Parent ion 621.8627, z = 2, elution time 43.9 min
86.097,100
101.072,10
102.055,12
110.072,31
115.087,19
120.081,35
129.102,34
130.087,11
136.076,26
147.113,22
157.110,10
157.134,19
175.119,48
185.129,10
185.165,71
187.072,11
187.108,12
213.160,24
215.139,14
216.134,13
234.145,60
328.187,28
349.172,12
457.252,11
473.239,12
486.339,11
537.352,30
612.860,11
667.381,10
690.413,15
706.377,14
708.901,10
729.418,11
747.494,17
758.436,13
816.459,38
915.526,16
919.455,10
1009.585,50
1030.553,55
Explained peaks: 147.11 y1, 234.15 y2, 349.17 y3, 706.38 y6, 537.35 b5, 747.49 b7, 1009.59 b9, 129.10 y1-H2O, 130.09 y1-NH3, 216.13 y2-H2O, 612.86 parent-H2O^2+, 473.24 PLFD internal, 86.10 immonium L/I, 120.08 immonium F
Interpretation: RPALVPLFDSK
Est. probability: 0.99
Formula: C58H95N15O15 | Precursor mass error: -1.9 ppm | Intensity explained: 44% | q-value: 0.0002 | Protein's organism: Frankia alni

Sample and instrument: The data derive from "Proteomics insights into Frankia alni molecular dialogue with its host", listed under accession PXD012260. The material is from Frankia alni ACN14a. Proteins were digested with trypsin. The measurements were made on Q Exactive.